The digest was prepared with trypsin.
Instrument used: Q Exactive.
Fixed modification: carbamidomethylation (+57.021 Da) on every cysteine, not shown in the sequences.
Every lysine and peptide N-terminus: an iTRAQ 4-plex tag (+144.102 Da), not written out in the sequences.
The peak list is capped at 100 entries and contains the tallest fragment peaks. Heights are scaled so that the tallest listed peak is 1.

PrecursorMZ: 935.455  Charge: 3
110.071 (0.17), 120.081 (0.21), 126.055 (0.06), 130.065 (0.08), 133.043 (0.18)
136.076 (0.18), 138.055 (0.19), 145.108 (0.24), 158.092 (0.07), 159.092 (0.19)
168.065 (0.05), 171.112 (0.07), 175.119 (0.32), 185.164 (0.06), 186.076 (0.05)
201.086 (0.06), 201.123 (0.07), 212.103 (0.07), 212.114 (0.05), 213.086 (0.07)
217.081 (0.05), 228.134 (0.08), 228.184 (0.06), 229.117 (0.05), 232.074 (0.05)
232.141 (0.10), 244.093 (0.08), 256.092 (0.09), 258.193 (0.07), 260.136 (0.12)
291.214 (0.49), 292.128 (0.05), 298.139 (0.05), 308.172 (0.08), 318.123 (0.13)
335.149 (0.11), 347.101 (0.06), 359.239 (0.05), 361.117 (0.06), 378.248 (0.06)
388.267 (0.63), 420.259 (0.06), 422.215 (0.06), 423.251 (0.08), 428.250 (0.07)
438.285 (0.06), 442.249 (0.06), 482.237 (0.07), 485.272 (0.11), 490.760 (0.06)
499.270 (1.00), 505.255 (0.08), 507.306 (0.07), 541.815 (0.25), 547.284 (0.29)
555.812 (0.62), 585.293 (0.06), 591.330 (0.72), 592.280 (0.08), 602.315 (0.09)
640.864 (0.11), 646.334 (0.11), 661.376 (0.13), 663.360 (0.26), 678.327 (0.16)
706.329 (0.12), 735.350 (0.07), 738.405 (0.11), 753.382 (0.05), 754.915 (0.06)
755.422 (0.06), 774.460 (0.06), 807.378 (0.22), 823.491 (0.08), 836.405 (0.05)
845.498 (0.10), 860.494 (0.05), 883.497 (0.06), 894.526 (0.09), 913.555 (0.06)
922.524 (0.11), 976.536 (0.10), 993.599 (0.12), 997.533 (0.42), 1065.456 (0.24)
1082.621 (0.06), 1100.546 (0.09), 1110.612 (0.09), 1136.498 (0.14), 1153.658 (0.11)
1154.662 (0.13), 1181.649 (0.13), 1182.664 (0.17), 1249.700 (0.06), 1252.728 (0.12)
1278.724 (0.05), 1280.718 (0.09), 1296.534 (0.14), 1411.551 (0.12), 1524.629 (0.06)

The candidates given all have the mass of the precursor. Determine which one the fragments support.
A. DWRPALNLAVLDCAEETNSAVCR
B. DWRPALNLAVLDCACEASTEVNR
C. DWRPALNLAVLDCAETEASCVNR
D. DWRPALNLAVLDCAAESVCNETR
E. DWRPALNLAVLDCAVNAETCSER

Answer A: DWRPALNLAVLDCAEETNSAVCR. Matched b and y ions: 24 for A, 19 for B, 20 for C, 19 for D and 19 for E.

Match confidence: confident
Fragment assignments: y1+ = 175.12 | y2+ = 335.15 | y4+ = 505.26 | y5+ = 592.28 | y6+ = 706.33 | y7+ = 807.38 | y9+ = 1065.46 | y10+ = 1136.50 | y11+ = 1296.53 | y12+ = 1411.55 | y13+ = 1524.63 | b1+ = 260.14 | b3+ = 602.32 | b6+ = 883.50 | b6++ = 442.25 | b7+ = 997.53 | b7++ = 499.27 | b8+ = 1110.61 | b8++ = 555.81 | b9+ = 1181.65 | b9++ = 591.33 | b10+ = 1280.72 | b10++ = 640.86 | b12++ = 754.92 | y1-NH3+ = 158.09 | y2-NH3+ = 318.12 | b3-NH3+ = 585.29 | b5-NH3+ = 753.38 | b7-NH3++ = 490.76 | a1+ = 232.14 | a8+ = 1082.62 | a9+ = 1153.66 | a10+ = 1252.73 | int AV = 171.11 | int AE = 201.09 | int LD-CO = 201.12 | int LN = 228.13 | int LD = 229.12 | int CA = 232.07 | int DCA = 347.10 | int CAE = 361.12 | int RPAL = 438.29 | immonium C(cam) = 133.04 | immonium W = 159.09 | intact tag = 145.11 | b12++ 13C = 755.42 | a9+ 13C = 1154.66